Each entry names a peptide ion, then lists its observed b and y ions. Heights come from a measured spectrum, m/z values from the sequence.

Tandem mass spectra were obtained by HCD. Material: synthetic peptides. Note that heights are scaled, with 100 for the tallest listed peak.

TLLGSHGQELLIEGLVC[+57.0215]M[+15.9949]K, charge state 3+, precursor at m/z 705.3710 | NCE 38
147.113 12 y1
215.139 56 b2
294.148 24 y2
328.223 5 b3
385.245 2 b4
454.179 58 y3
462.233 16 b9++
518.775 10 b10++
553.247 31 y4
575.317 2 b11++
609.336 9 b6
666.331 15 y5
723.353 49 y6
794.416 29 b8
852.395 33 y7
923.458 100 b9
965.479 21 y8
1036.542 90 b10
1078.563 3 y9
1149.626 46 b11
1262.710 3 b12

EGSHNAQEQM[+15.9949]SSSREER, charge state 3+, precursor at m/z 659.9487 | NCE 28
175.119 26 y1
304.162 37 y2
382.188 4 y6++
411.162 18 b4
425.704 4 y7++
499.222 4 y8++
525.205 14 b5
563.251 23 y9++
627.773 18 y10++
691.802 27 y11++
724.301 6 b7
727.320 61 y12++
784.342 100 y13++
837.842 15 b15++
852.871 10 y14++
896.387 6 y15++
902.364 12 b16++
981.402 3 b9

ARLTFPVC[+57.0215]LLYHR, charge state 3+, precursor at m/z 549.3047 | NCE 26
175.119 12 y1
238.124 5 y3++
294.666 9 y4++
295.176 2 b5++
312.178 14 y2
343.703 50 b6++
351.208 8 y5++
393.237 10 b7++
431.224 27 y6++
442.277 6 b4
473.252 17 b8++
475.241 51 y3
529.284 14 y8++
529.794 15 b9++
588.325 51 y4
589.346 100 b5
701.409 45 y5
785.467 47 b7
861.440 76 y6
945.497 19 b8
960.508 7 y7
1058.582 13 b9
1171.666 2 b10

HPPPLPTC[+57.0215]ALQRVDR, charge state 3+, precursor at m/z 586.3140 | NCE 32
175.119 26 y1
195.111 4 y3++
235.119 72 b2
509.267 10 y8++
608.317 33 y10++
664.859 3 y11++
713.385 84 y12++
761.912 100 y13++
810.438 29 y14++

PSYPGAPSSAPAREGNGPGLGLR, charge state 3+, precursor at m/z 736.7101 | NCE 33
175.119 23 y1
185.092 19 b2
348.155 7 b3
573.267 2 b6
647.355 4 y13++
682.873 2 y14++
726.389 4 y15++
769.905 4 y16++
818.432 57 y17++
840.469 1 y9
853.950 5 y18++
882.461 19 y19++
930.987 100 y20++
1012.519 9 y21++
1056.035 8 y22++

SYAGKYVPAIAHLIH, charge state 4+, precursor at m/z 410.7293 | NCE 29
156.077 100 y1
235.147 12 y6+++
251.103 19 b2
260.156 11 y4++
269.161 16 y2
291.176 22 y8+++
295.674 11 y5++
352.216 9 y6++
382.245 14 y3
387.735 13 y7++
420.224 12 b12+++
421.252 4 y11+++
436.261 74 y8++
440.259 13 y12+++
463.938 27 y13+++
485.795 7 y9++
507.256 5 b5
519.304 31 y4
590.341 24 y5
670.320 19 b6
703.425 12 y6
769.388 5 b7
774.462 11 y7
871.515 15 y8

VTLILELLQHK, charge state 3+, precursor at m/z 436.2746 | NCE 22
147.113 2 y1
201.123 23 b2
284.172 4 y2
440.766 15 y7++
497.308 19 y8++
553.850 100 y9++
604.374 85 y10++
638.398 5 y5
767.441 9 y6
880.525 11 y7

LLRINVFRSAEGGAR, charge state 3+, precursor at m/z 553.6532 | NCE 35
175.119 100 y1
180.603 1 y4++
227.175 21 b2
246.156 3 y2
303.178 7 y3
305.705 9 b5++
355.240 4 b6++
360.199 79 y4
383.277 22 b3
402.210 9 y8++
475.744 13 y9++
489.242 40 y5
496.361 5 b4
506.824 42 b8++
525.278 15 y10++
550.340 8 b9++
560.279 38 y6
582.299 54 y11++
585.859 7 b10++
610.404 39 b5
638.841 94 y12++
647.311 82 y7
650.380 41 b11++
678.891 18 b12++
707.402 58 b13++
709.472 39 b6
716.892 5 y13++
742.920 41 b14++
856.540 12 b7

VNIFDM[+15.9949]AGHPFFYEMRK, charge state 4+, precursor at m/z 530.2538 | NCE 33
147.113 37 y1
214.119 93 b2
327.203 4 b3
434.254 28 y3
559.279 38 y8++
563.297 25 y4
627.808 15 y9++
691.837 34 y11++
726.360 35 y5
765.355 30 y12++
822.869 62 y13++
864.392 37 b8
873.429 36 y6
896.403 55 y14++
1020.497 11 y7
1117.550 100 y8

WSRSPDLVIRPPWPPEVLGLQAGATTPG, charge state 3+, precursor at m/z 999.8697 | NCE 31
173.092 100 y2
274.140 16 y3
729.331 22 b6
795.931 52 b13++
842.416 6 b7
941.484 12 b8
957.505 46 b16++
1007.039 26 b17++
1063.581 36 b18++
1092.092 58 b19++
1135.139 19 y22++
1148.634 39 b20++
1192.652 7 y23++
1212.663 35 b21++
1213.642 13 y13
1248.182 16 b22++
1276.692 9 b23++
1312.211 26 b24++
1362.735 11 b25++
1362.745 11 y26++
1404.775 8 b12
1413.259 16 b26++

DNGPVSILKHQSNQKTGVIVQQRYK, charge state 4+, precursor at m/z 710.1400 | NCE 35
147.113 30 y1
230.077 73 b2
287.099 14 b3
361.701 7 y5++
411.235 11 y6++
466.277 10 y3
467.777 11 y7++
545.822 7 y9++
594.336 33 y4
596.346 15 y10++
638.682 20 y16+++
660.393 9 y11++
681.380 10 y17+++
719.075 9 y18+++
722.394 88 y5
756.769 9 y19+++
781.444 11 y13++
785.780 47 y20+++
818.803 10 y21+++
821.463 100 y6
824.960 27 y14++
851.154 28 y22+++
870.161 15 y23+++
888.989 11 y15++
934.547 64 y7
957.519 50 y16++
1021.566 10 y17++
1090.637 47 y9
1191.684 33 y10

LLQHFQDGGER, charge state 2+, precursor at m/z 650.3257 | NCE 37
175.119 31 y1
227.175 22 b2
355.234 6 b3
361.183 3 y3
418.204 93 y4
473.212 42 y8++
492.293 5 b4
533.231 26 y5
537.242 4 y9++
593.784 4 y10++
661.290 50 y6
808.358 100 y7
945.417 60 y8
1073.476 27 y9
1186.560 4 y10